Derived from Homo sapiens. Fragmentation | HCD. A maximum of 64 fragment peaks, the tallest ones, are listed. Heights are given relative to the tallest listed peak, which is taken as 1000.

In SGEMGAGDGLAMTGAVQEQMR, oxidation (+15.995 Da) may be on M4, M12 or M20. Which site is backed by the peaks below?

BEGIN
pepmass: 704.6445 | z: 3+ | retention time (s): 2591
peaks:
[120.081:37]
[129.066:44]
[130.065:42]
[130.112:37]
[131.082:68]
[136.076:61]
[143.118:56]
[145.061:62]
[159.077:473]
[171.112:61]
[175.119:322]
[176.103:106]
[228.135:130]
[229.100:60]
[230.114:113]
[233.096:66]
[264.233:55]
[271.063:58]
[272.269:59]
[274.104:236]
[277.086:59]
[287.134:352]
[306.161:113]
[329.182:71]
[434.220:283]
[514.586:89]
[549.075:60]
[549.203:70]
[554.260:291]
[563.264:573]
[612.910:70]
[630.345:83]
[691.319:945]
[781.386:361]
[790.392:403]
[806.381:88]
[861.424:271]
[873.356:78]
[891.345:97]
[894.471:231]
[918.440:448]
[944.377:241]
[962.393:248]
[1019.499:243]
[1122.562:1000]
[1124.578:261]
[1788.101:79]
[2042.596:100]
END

Result: site M4, SGEM[Oxidation]GAGDGLAMTGAVQEQMR. The signal assigned to b6 at 549.203, b10 at 891.345 and b11 at 962.393 is compatible with M4 and not with M12. The observation of y4 at 563.264, y5 at 691.319 and y8 at 918.440 is consistent with M4 and inconsistent with M20.

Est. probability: 99%
Peak labels:
- internal-GA, 129.066
- internal-TG-CO, 131.082
- internal-GL-CO, 143.118
- b2, 145.061
- internal-TG, 159.077
- internal-GL, 171.112
- y1, 175.119
- internal-VQ, 228.135
- internal-TGA, 230.114
- internal-MT, 233.096
- b3, 274.104
- internal-EM[Oxidation], 277.086
- y2, 306.161
- internal-TGAV, 329.182
- y3, 434.220
- b6, 549.203
- y4, 563.264
- y5, 691.319
- y6, 790.392
- y7, 861.424
- b10-H2O, 873.356
- b10, 891.345
- y8, 918.440
- b11-H2O, 944.377
- b11, 962.393
- y9, 1019.499